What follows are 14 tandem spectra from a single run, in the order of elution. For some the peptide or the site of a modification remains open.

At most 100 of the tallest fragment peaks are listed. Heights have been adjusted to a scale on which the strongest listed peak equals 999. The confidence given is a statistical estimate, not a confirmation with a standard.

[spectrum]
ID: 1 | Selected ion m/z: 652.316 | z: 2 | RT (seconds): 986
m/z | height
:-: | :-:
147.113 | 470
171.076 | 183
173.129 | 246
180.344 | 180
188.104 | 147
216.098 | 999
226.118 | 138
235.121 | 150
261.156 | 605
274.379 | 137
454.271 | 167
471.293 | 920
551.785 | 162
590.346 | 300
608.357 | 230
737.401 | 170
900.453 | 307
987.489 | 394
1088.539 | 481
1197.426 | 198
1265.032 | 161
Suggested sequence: TNTSYEHPLNK
Certainty: 0.99
Other contenders: none
Annotation: 147.113 is y1, 188.104 is a2, 216.098 is b2, 235.121 is internal-HP, 261.156 is y2, 454.271 is y4-NH3, 471.293 is y4, 608.357 is y5, 737.401 is y6, 900.453 is y7, 987.489 is y8, 1088.539 is y9

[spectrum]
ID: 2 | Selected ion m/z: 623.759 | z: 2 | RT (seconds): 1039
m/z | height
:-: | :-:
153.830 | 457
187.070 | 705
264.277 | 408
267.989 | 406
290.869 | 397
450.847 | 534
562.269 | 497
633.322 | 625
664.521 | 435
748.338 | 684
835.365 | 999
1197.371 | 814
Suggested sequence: [Gln->pyro-Glu]-QNGESDAC[Carbamidomethyl]LNR
Certainty: 0.90
Other contenders: none
Annotation: 187.070 is internal-GE, 562.269 is y4, 633.322 is y5, 748.338 is y6, 835.365 is y7

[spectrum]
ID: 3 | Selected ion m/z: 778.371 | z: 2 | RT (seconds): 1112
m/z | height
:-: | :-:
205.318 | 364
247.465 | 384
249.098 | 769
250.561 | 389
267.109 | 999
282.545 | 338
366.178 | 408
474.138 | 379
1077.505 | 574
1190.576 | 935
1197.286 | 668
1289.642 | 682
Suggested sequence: EHVLEEQDNSSIR
Certainty: 0.60
Other contenders: something unlisted (confidence 0.40)
Annotation: 249.098 is b2-H2O, 267.109 is b2, 366.178 is b3, 1190.576 is y10, 1289.642 is y11

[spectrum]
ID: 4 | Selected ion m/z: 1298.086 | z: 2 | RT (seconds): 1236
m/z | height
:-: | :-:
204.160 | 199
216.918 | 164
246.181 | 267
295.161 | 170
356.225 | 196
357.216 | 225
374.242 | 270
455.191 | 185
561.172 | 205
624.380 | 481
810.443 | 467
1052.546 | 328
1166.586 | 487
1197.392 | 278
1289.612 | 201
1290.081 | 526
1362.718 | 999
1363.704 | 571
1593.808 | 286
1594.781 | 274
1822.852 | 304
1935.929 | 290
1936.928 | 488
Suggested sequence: GDDDSAVNNNGSSPVNNQGEHIQVK
Certainty: 0.90
Other contenders: none
Annotation: 246.181 is y2, 357.216 is y3-NH3, 374.242 is y3, 561.172 is b6, 624.380 is y5, 810.443 is y7, 1052.546 is y9, 1166.586 is y10, 1362.718 is y12, 1593.808 is y15, 1935.929 is y18, 1936.928 is y18 13C

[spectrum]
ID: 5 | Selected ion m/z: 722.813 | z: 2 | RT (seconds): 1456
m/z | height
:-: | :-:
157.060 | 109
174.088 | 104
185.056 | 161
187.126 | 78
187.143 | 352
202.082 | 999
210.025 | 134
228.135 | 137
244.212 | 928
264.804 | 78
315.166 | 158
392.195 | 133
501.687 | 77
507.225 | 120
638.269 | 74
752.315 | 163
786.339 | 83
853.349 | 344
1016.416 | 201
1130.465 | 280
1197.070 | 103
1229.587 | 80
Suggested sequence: SNINYTNMDNMK
Certainty: 0.99
Other contenders: none
Annotation: 174.088 is a2, 185.056 is b2-NH3, 202.082 is b2, 228.135 is internal-NI, 315.166 is b3, 392.195 is y3, 507.225 is y4, 638.269 is y5, 752.315 is y6, 853.349 is y7, 1016.416 is y8, 1130.465 is y9

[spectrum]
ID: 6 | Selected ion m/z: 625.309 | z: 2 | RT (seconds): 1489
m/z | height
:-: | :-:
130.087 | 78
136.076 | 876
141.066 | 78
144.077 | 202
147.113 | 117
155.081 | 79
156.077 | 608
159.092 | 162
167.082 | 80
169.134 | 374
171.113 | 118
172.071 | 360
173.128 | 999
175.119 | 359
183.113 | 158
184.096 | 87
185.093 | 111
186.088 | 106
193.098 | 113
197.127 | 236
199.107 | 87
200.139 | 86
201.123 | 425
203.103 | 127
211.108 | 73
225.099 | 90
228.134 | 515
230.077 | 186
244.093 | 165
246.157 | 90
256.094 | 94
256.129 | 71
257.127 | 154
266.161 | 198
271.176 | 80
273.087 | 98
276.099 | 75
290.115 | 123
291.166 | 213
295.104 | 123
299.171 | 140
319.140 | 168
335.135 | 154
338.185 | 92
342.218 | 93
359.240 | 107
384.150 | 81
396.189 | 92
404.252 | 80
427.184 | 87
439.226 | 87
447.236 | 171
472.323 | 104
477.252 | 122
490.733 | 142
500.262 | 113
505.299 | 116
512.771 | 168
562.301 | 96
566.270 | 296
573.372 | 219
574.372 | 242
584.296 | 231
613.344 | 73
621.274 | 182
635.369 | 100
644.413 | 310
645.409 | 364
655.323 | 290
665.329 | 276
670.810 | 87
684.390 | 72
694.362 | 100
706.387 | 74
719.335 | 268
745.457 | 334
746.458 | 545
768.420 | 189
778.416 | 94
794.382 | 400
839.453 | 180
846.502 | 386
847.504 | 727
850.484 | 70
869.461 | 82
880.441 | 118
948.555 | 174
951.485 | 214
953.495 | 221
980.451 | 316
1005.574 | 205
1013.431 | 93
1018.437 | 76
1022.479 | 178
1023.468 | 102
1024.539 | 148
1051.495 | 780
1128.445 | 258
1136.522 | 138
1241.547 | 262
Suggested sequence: INDELC[Carbamidomethyl]TISGK
Certainty: 0.90
Other contenders: none
Annotation: 130.087 is y1-NH3, 147.113 is y1, 200.139 is a2, 211.108 is b2-NH3, 228.134 is b2, 291.166 is y3, 404.252 is y4, 505.299 is y5, 665.329 is y6, 778.416 is y7, 1022.479 is y9, 1136.522 is y10

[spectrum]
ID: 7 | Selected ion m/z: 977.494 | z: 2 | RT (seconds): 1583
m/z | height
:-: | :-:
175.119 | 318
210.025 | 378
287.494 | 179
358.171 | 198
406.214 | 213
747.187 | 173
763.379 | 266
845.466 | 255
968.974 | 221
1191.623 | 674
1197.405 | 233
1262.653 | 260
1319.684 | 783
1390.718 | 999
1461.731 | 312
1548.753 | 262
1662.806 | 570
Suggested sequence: YKNSAAGASMQSAANITLR
Certainty: 0.90
Other contenders: none
Annotation: 175.119 is y1, 358.171 is internal-QSAA, 406.214 is b3, 763.379 is b8, 968.974 is precursor-NH3++, 1191.623 is y11, 1262.653 is y12, 1319.684 is y13, 1390.718 is y14, 1461.731 is y15, 1548.753 is y16, 1662.806 is y17

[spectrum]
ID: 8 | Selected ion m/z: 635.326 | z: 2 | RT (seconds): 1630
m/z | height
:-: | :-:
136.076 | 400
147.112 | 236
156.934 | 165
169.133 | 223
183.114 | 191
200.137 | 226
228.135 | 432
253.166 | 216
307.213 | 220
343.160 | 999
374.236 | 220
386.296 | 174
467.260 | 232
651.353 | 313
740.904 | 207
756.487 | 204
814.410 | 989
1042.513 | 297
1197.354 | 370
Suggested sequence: LNDIYYNNLK
Certainty: 0.99
Other contenders: none
Annotation: 136.076 is immonium Y, 147.112 is y1, 200.137 is a2, 228.135 is b2, 343.160 is b3, 374.236 is y3, 651.353 is y5, 814.410 is y6, 1042.513 is y8

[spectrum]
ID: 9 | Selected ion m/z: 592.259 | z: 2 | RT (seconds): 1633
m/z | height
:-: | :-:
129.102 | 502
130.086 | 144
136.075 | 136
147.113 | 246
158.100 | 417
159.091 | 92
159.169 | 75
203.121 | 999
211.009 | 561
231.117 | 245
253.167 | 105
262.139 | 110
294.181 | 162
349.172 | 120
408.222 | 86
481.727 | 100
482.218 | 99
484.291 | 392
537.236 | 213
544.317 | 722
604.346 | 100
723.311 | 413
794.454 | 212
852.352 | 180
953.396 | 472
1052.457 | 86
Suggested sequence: MVTEWGMSDK
Certainty: 0.99
Other contenders: none
Annotation: 129.102 is y1-H2O, 130.086 is y1-NH3, 147.113 is y1, 159.091 is immonium W, 203.121 is a2, 231.117 is b2, 262.139 is y2, 349.172 is y3, 537.236 is y5, 723.311 is y6, 852.352 is y7, 953.396 is y8, 1052.457 is y9

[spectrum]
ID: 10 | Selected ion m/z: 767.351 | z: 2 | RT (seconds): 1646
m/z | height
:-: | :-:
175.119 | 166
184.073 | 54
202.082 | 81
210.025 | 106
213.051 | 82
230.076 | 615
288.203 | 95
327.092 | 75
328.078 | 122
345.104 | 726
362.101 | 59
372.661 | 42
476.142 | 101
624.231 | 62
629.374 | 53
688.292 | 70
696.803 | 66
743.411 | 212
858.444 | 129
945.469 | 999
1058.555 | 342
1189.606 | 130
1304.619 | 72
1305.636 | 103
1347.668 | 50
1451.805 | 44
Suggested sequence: NDDMISDNNNIIR
Certainty: 0.99
Other contenders: none
Annotation: 175.119 is y1, 202.082 is a2, 213.051 is b2-NH3, 230.076 is b2, 288.203 is y2, 327.092 is b3-H2O, 328.078 is b3-NH3, 345.104 is b3, 362.101 is internal-DDM, 476.142 is b4, 629.374 is y5, 743.411 is y6, 858.444 is y7, 945.469 is y8, 1058.555 is y9, 1189.606 is y10, 1304.619 is y11

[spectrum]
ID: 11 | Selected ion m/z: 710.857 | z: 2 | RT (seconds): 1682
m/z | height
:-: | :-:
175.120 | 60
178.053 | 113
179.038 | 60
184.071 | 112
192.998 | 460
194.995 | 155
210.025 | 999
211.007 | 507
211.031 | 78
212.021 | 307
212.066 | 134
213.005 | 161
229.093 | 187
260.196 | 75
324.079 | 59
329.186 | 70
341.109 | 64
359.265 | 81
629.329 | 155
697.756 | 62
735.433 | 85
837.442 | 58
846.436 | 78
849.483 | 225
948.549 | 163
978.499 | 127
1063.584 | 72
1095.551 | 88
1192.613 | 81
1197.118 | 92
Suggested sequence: NNEDVNYNVVLK
Certainty: 0.99
Other contenders: none
Annotation: 212.066 is b2-NH3, 229.093 is b2, 260.196 is y2, 341.109 is b3-NH3, 359.265 is y3, 735.433 is y6, 849.483 is y7, 948.549 is y8, 1063.584 is y9, 1192.613 is y10

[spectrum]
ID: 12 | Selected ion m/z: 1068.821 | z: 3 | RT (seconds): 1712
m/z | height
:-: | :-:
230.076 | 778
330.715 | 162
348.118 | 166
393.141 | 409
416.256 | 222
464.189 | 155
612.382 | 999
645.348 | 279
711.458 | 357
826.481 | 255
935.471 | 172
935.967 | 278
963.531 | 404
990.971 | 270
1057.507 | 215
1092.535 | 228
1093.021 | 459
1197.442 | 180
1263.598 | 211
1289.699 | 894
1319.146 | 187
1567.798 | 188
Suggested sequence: DNYASEQNVADQSTDNYPTQHDVPVQLR
Certainty: 0.90
Other contenders: none
Annotation: 230.076 is b2, 393.141 is b3, 416.256 is y3, 612.382 is y5, 645.348 is y11++, 711.458 is y6, 826.481 is y7, 935.471 is y16++, 935.967 is y16++ 13C, 963.531 is y8, 990.971 is y17-NH3++, 1092.535 is y19++, 1289.699 is y11

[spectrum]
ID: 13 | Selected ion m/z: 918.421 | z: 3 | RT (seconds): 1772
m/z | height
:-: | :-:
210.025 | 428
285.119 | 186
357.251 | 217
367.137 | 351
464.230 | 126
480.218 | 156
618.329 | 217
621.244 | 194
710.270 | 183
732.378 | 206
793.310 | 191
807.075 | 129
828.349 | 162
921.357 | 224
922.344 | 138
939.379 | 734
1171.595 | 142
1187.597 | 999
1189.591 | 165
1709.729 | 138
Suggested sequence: DNHIDDTQPVTNSEPMNINTC[Carbamidomethyl]PIK
Certainty: 0.90
Other contenders: none
Annotation: 357.251 is y3, 367.137 is b3, 480.218 is b4, 618.329 is y5, 710.270 is b6, 732.378 is y6, 793.310 is b7-H2O, 921.357 is b8-H2O, 922.344 is b8-NH3, 939.379 is b8, 1187.597 is y10

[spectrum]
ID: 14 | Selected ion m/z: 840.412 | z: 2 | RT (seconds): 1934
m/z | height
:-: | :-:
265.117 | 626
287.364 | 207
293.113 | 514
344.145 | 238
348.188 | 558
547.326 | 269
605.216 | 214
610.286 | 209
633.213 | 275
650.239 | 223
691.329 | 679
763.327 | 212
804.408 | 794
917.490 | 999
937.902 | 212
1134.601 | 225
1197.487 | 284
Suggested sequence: YEENNIIIDDINSK
Certainty: 0.90
Other contenders: none
Annotation: 265.117 is a2, 293.113 is b2, 344.145 is internal-IDD, 348.188 is y3, 633.213 is b5-NH3, 650.239 is b5, 691.329 is y6, 763.327 is b6, 804.408 is y7, 917.490 is y8

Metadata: BioID proximity labelling in gametocytes, streptavidin enrichment of biotinylated proteins, then LC-MS/MS proteomics. The sample: organism: Plasmodium falciparum. The peptides come from proteins digested with trypsin. Ions fragmented via HCD.